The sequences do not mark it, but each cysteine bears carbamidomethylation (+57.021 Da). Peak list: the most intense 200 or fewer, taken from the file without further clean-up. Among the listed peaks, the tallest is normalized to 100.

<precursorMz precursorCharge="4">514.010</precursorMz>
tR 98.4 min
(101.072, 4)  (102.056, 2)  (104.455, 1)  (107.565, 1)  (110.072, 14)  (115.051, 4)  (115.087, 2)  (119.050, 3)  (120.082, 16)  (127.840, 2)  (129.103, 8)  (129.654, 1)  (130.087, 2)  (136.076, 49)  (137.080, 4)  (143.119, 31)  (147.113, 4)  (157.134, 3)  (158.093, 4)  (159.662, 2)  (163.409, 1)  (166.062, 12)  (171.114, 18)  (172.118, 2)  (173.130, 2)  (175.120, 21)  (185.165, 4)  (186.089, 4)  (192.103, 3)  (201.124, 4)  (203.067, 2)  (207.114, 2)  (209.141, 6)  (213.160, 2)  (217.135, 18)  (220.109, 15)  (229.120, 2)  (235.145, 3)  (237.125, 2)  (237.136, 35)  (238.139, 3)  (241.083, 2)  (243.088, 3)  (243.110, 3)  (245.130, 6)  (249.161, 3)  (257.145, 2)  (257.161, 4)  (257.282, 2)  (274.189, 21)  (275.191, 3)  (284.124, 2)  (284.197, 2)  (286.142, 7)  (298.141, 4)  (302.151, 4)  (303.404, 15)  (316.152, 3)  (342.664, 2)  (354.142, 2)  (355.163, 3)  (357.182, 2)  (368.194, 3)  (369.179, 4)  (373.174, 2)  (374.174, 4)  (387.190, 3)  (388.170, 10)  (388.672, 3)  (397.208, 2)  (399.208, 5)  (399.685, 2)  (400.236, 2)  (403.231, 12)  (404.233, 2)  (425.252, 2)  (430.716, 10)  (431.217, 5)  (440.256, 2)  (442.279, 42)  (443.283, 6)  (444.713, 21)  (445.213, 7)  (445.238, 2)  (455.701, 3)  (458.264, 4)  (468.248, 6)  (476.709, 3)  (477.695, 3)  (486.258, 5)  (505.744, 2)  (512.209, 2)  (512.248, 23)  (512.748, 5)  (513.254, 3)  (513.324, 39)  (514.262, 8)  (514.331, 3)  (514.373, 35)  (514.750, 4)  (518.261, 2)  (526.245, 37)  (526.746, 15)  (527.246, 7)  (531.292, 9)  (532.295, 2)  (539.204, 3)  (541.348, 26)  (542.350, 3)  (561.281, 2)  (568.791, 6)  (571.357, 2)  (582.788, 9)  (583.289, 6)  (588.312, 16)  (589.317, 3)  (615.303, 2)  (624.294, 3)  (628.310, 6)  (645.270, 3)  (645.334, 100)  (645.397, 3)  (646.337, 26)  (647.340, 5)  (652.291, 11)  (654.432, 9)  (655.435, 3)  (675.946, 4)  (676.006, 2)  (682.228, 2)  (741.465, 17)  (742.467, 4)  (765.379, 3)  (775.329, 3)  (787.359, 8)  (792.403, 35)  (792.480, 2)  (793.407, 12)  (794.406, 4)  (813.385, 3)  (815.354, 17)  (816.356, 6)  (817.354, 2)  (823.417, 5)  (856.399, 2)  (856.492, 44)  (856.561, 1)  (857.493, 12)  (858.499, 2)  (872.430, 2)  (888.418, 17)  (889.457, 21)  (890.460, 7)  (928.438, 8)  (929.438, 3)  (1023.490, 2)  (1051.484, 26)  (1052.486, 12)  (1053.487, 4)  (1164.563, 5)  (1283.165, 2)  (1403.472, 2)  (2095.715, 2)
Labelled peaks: 175.12 is y1, 274.19 is y2, 403.23 is y3, 531.29 is y4, 588.31 is y5, 645.33 is y6, 792.40 is y7, 889.46 is y8, 430.72 is y15⁴⁺, 237.14 is b2, 615.30 is b6, 775.33 is b7, 388.17 is b7²⁺, 888.42 is b8, 444.71 is b8²⁺, 1051.48 is b9, 526.25 is b9²⁺, 1164.56 is b10, 582.79 is b10²⁺, 158.09 is y1-NH3, 257.16 is y2-NH3, 257.15 is y4-H2O²⁺, 628.31 is y6-NH3, 872.43 is y8-NH3, 209.14 is a2, 1023.49 is a9, 115.05 is GG internal, 186.09 is GQ internal, 201.12 is EV-CO internal, 217.14 is PF-CO internal, 229.12 is EV internal, 243.11 is GGQ internal, 245.13 is PF internal, 302.15 is PFG internal, 539.20 is PSHGC internal, 652.29 is PSHGCL internal, 101.07 is imm. Q, 102.06 is imm. E, 110.07 is imm. H, 120.08 is imm. F, 136.08 is imm. Y, 137.08 is imm. Y 13C, 238.14 is b2 13C, 275.19 is y2 13C, 388.67 is b7²⁺ 13C, 404.23 is y3 13C, 445.21 is b8²⁺ 13C, 526.75 is b9²⁺ 13C, 527.25 is b9²⁺ 13C2, 532.30 is y4 13C, 583.29 is b10²⁺ 13C, 589.32 is y5 13C, 646.34 is y6 13C, 647.34 is y6 13C2, 793.41 is y7 13C, 794.41 is y7 13C2, 890.46 is y8 13C, 1052.49 is b9 13C, 1053.49 is b9 13C2
Best match: VHPSHGCLYIPFGGQEVR 0.99
Calculated monoisotopic mass: 2052.0000 Da | Matched intensity: 53% | Bond coverage: 14 of 17 | Stretches of unproven order: V1-H2, S4-G6
Looks chimeric with: AVDSLVPIGR (2+, m/z 513.80): 171.11 is b2, 286.14 is b3, 373.17 is b4, 442.28 is y4, 486.26 is b5, 541.35 is y5, 654.43 is y6, 741.47 is y7, 856.49 is y8

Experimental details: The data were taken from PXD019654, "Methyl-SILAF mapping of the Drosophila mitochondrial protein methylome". organism=Drosophila melanogaster. Proteins were subjected to digestion with trypsin. Ion dissociation was performed by HCD.